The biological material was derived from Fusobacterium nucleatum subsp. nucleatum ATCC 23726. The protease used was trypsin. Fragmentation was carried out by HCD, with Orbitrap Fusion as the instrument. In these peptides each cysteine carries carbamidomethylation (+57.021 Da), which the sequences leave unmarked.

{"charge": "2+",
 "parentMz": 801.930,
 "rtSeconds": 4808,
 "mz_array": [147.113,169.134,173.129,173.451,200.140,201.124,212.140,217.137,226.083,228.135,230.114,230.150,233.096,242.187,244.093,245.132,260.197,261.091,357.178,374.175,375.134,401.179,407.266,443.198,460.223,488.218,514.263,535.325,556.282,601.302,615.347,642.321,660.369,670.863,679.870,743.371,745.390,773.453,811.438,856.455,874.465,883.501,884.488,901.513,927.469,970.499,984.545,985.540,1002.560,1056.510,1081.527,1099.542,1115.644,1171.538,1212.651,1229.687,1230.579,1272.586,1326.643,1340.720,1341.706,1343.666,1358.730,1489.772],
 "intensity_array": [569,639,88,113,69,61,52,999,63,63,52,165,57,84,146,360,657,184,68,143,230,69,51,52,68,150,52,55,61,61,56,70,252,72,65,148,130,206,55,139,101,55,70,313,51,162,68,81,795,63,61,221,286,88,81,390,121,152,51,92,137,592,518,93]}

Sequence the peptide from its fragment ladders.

The precursor m/z of 801.930 at charge 2+ translates to a neutral mass of 1601.845 Da.

For the y series, read from the C-terminus and start from water plus a proton (19.018):
y1 147.113: +128.095 = K
y2 260.197: +113.084 = L/I
y? 660.369: +400.172 = residues left unassigned
y? 773.453: +113.084 = L/I
y? 901.513: +128.060 = Q
y? 1002.560: +101.047 = T
y? 1115.644: +113.084 = L/I
y? 1229.687: +114.043 = N
y? 1358.730: +129.043 = E
y? 1489.772: +131.042 = M
Beyond the last y ion, up to the whole peptide (MH+): 113.08 = L/I

b ions: N-terminus first, starting mass one proton (1.007):
b2 245.132: +244.125 = possibly F + P, or L/I + M
b3 374.175: +129.043 = E
b4 488.218: +114.043 = N
b5 601.302: +113.084 = L/I
b? 1343.666: +742.364 = residues left unassigned
The last b ion falls 241.18 short of MH+ minus water, which corresponds to possibly K + L/I

From these steps alone: LMENLTQL[400.172 Da]LK. Leu and Ile weigh the same, so both are written L.

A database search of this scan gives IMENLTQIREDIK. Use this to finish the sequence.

400.172 Da is RED, whose residues add up to 400.171.
Its calculated mass is 1601.845 Da, and the precursor gives 1601.845.

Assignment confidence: 99%
Fragment annotation: y1 147.113, int. NL-28 200.140, a2 217.137, int. EN-18 226.083, int. NL 228.135, int. TQ 230.114, int. ME-28 233.096, y2-18 242.187, int. EN 244.093, b2 245.132, y2 260.197, int. ME 261.091, int. ENL 357.178, b3 374.175, int. MEN 375.134, int. RED 401.179, a4 460.223, b4 488.218, int. IRED 514.263, b5 601.302, y10^2+ 615.347, y5 660.369, y11-18^2+ 670.863, y11^2+ 679.870, y12^2+ 745.390, y6 773.453, y7-18 883.501, y7-17 884.488, y7 901.513, y8-18 984.545, y8-17 985.540, y8 1002.560, y9 1115.644, y10-17 1212.651, y10 1229.687, b11-17 1326.643, y11-18 1340.720, y11-17 1341.706, b11 1343.666, y11 1358.730, y12 1489.772